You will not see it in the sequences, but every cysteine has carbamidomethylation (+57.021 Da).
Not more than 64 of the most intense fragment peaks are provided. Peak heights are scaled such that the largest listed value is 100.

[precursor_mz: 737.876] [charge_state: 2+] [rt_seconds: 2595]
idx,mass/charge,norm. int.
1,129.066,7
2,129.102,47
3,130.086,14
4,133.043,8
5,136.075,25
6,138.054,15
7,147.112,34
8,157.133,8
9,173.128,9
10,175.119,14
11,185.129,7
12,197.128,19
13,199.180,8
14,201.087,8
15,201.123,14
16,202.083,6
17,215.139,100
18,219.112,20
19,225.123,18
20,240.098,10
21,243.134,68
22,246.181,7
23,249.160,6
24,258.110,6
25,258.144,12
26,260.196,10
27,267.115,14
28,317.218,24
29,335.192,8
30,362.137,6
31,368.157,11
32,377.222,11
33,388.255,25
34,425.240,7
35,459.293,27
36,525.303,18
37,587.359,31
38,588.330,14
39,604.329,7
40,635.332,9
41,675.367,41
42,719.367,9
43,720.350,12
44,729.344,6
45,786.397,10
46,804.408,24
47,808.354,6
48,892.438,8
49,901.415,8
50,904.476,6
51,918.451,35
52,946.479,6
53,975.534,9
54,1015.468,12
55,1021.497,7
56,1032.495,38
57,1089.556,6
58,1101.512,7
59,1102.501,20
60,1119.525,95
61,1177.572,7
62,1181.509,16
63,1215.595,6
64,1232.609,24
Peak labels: 147.11: y1 | 260.20: y2 | 317.22: y3 | 388.26: y4 | 459.29: y5 | 588.33: y6 | 675.37: y7 | 804.41: y8 | 918.45: y9 | 1032.50: y10 | 1119.53: y11 | 1232.61: y12 | 243.13: b2 | 129.10: y1-18 | 130.09: y1-17 | 786.40: y8-18 | 1015.47: y10-17 | 1101.51: y11-18 | 1102.50: y11-17 | 225.12: b2-18 | 425.24: b4-18 | 215.14: a2 | 129.07: AG internal | 173.13: LS-28 internal | 201.09: EA internal | 201.12: LS internal | 202.08: SN internal
Hits:
1. ELLSNNESEAAGLK (secure, 99%)
Formula: C61H103N17O25; Monoisotopic mass: 1473.7311 Da; Matched intensity: 65%; Bond coverage: 12 of 13; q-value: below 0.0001; Measured neutral mass: 1473.737 Da; Stretches of unproven order: E1-L2

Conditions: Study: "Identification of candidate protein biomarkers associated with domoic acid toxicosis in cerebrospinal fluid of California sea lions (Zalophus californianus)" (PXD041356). The material is from Zalophus californianus. The proteins were cleaved with trypsin. The measurements were made on Orbitrap Fusion Lumos.